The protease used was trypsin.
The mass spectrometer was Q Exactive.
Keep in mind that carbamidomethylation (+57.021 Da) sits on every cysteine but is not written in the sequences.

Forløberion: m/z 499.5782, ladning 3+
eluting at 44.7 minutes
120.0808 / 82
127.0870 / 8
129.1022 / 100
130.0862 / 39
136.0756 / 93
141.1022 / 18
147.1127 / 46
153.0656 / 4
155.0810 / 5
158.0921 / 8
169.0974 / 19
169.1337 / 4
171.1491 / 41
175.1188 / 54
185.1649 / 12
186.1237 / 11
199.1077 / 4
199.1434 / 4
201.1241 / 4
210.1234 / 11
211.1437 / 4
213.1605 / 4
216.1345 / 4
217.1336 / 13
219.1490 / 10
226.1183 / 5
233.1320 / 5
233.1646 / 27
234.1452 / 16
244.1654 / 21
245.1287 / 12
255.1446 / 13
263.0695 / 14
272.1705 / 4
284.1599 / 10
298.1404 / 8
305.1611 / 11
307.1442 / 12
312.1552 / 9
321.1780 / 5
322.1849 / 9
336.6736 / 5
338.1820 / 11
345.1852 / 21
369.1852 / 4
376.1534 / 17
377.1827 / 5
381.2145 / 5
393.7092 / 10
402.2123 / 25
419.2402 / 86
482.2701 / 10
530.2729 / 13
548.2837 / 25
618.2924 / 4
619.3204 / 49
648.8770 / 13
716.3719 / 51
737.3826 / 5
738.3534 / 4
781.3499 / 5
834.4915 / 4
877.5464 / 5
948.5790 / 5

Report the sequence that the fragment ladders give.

Neutral mass 1495.713 Da (precursor m/z 499.5782, 3+).

y ladder, starting at 19.018 for water plus a proton, read from the C-terminus:
y1 175.1188: +156.1010 = R
y2 322.1849: +147.0661 = F
y3 419.2402: +97.0553 = P
y4 548.2837: +129.0435 = E
y5 619.3204: +71.0367 = A
y6 716.3719: +97.0515 = P
From the final y ion to the whole peptide (MH+): 780.35 = unidentified residues

From the N-terminus, the b series, with one proton (1.007) as its origin:
b2 263.0695: +262.0622 = a gap that fits D + M(+15.99), or M + M (order open)
b3 376.1534: +113.0839 = L/I
b5 618.2924: +242.1390 = a gap that fits E + L/I, or K + N (order open)
b6 781.3499: +163.0575 = Y

Reading, N- to C-terminus: {262.0622}L{242.1390}YPAEPFR (unresolved stretches are given as masses). L stands for leucine or isoleucine, which have the same mass.

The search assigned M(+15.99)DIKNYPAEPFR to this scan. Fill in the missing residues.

262.0622: M(+15.99)D, 262.062 by calculation
242.1390: KN, 242.138 by calculation
Whole peptide: calculated 1495.713 Da, measured 1495.713.

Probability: 99%
Assigned peaks:
m/z 120.0808: Imm-F
m/z 136.0756: Imm-Y
m/z 141.1022: int(PA-CO)
m/z 158.0921: y1-NH3
m/z 169.0974: int(PA)
m/z 175.1188: y1
m/z 210.1234: y3++
m/z 217.1336: int(PF-CO)
m/z 245.1287: int(PF)
m/z 263.0695: b2
m/z 298.1404: int(PAE)
m/z 305.1611: y2-NH3
m/z 312.1552: b3-CH4SO
m/z 322.1849: y2
m/z 376.1534: b3
m/z 402.2123: y3-NH3
m/z 419.2402: y3
m/z 530.2729: y4-H2O
m/z 548.2837: y4
m/z 618.2924: b5
m/z 619.3204: y5
m/z 716.3719: y6
m/z 781.3499: b6